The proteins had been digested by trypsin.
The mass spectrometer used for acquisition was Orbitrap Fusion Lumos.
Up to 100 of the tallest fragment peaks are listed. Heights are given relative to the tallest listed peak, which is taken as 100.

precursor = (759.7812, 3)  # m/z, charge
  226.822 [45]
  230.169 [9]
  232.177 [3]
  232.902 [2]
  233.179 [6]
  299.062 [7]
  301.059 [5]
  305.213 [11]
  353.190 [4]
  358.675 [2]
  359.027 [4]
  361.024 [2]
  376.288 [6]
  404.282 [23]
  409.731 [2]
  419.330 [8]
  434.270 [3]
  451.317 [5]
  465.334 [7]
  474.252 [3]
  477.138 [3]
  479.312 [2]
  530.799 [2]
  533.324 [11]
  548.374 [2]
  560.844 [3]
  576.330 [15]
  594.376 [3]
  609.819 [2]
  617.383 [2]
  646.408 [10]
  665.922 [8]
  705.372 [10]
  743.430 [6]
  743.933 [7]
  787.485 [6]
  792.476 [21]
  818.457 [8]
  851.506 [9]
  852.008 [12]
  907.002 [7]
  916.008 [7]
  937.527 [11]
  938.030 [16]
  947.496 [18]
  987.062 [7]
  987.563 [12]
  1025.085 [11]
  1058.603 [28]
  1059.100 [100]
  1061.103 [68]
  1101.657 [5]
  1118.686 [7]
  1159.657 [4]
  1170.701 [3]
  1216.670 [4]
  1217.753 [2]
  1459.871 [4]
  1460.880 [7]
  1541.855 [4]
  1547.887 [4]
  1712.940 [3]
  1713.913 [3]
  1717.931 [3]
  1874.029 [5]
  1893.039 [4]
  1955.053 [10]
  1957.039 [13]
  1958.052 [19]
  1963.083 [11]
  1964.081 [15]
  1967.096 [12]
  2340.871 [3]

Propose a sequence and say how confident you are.
(+304.21)-VGDEIEIIGIRPTQ(+0.98)K(+304.21)
P(correct): 0.90

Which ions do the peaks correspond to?
y1 = 451.317; y8 = 1217.753; y9^2+ = 665.922; y10 = 1459.871; y12^2+ = 851.506; y14^2+ = 937.527; b1 = 404.282; b3 = 576.330; b4 = 705.372; b5 = 818.457; b6 = 947.496; a1 = 376.288; whole tag = 305.213; y12^2+ isotope = 852.008; y14^2+ isotope = 938.030; y10 isotope = 1460.880

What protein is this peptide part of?
Elongation factor Tu (tuf, A0A150WGC6), residues 241 to 255.

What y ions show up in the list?
y1, y8, y9, y10, y12 and y14.

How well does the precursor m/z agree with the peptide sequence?
Since the calculated m/z is 759.7818, the error works out to -0.8 ppm.